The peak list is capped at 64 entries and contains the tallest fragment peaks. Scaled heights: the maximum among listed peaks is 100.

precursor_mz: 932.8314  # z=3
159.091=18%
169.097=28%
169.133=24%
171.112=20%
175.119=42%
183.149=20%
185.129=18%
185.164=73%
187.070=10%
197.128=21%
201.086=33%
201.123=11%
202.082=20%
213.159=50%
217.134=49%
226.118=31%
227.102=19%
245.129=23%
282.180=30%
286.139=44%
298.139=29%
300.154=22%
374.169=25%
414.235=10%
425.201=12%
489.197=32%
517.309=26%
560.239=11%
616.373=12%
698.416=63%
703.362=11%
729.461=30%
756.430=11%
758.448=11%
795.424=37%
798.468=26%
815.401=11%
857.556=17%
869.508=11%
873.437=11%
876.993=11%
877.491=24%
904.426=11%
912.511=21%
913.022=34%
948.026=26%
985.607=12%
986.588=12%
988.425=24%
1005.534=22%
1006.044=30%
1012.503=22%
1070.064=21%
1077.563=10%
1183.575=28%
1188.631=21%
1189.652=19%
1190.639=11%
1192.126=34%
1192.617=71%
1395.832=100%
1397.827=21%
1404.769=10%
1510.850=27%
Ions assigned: y1 +R = 175.119; y5 = 517.309; y6 +V = 616.373; y7 +L = 729.461; y8 +K = 857.556; y9 +Q = 985.607; y13 = 1395.832; y13++ = 698.416; y14 +D = 1510.850; y16++ +EL = 876.993; y17++ +A = 912.511; y18++ +A = 948.026; y19++ +D = 1005.534; y20++ +E = 1070.064; y22++ +PF = 1192.126; b2 +LV = 213.159; b4 +SN = 414.235; b3-H2O = 282.180; a2 = 185.164; int(PEA) = 298.139; int(PFE) = 374.169; int(PFED) = 489.197; y19++ M+1 = 1006.044; y22++ M+1 = 1192.617
Interpretation: LVSNPFEDAAELDPEALQKLVATAVR [99%]
PTMs: none | Bonds covered: 15 of 25 | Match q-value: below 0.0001 | Protein: Vitamin B12-dependent ribonucleotide reductase (SPO3194, Q5LNK9) | Residues: 289-314 | Organism: Ruegeria pomeroyi | Observed mass: 2795.472 Da | Residues the ladder does not order: L1-V2, S3-N4, P5-F6, E11-L12, P14-L17, A22-V25

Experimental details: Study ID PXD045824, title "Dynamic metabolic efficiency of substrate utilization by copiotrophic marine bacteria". Species in the dataset: Alteromonas macleodii and Ruegeria pomeroyi DSS-3. Conditions of this sample: strain: DSS-3; material: cells; medium: glucose + acetate. Proteolytic enzyme: trypsin. MS used: Orbitrap Fusion.